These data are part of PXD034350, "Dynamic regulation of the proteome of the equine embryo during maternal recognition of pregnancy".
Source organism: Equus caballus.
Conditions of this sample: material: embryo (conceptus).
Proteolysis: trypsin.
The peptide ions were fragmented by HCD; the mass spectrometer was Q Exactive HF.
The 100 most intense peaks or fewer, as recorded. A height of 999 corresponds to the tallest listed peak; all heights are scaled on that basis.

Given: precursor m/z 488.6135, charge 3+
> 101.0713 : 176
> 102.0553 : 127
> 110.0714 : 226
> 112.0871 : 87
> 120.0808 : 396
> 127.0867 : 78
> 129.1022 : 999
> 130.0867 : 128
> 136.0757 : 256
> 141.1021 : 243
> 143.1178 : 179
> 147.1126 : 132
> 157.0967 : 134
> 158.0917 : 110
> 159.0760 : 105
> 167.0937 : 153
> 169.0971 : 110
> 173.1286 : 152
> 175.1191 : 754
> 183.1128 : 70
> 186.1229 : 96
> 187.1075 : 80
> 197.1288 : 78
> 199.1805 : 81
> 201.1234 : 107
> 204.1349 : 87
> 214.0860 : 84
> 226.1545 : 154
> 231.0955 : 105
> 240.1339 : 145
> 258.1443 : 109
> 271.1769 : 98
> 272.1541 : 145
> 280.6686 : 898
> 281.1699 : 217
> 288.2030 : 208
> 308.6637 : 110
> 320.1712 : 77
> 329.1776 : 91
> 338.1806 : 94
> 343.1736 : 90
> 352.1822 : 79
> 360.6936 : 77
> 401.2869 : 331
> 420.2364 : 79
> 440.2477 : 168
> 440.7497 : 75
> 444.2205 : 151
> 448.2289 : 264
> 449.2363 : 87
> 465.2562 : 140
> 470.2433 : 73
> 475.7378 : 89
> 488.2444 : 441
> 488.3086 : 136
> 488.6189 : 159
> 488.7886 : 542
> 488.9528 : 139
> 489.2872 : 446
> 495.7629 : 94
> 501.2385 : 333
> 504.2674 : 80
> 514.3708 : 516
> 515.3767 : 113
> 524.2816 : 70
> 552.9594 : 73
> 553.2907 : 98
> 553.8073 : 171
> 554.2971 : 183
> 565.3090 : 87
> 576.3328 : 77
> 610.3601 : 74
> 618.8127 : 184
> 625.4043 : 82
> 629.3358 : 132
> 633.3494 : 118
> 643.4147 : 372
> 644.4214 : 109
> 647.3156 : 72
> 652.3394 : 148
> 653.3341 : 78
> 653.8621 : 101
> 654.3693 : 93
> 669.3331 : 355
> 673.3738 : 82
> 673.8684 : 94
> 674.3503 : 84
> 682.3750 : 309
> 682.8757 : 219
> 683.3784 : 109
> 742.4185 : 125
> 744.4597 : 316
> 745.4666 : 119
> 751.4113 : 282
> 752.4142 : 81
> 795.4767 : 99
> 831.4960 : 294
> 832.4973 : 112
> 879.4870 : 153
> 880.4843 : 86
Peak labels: imm Q = 101.07, imm E = 102.06, imm R-NH3 = 112.09, imm Y = 136.08, y1-NH3 = 158.09, y1 = 175.12, y2-NH3 = 271.18, y2 = 288.20, b4-NH3^2 = 308.66, b2 = 320.17, b5-NH3^2 = 352.18, b5^2 = 360.69, y3 = 401.29, a3 = 420.24, b3 = 448.23, b3 13C = 449.24, b7^2 = 475.74, p^3 = 488.62, p^3 13C = 488.95, y4 = 514.37, y4 13C = 515.38, y5-H2O = 625.40, b4 = 633.35, y5 = 643.41, y5 13C = 644.42, y6 = 744.46, y6 13C = 745.47, y7 = 831.50, y7 13C = 832.50
Proposed peptides:
1) RYQK[Carbamidomethyl]STELLIR (90%)
Error: -4.7 ppm | Precursor neutral mass: 1462.819 Da | Stretches of unproven order: R1-Y2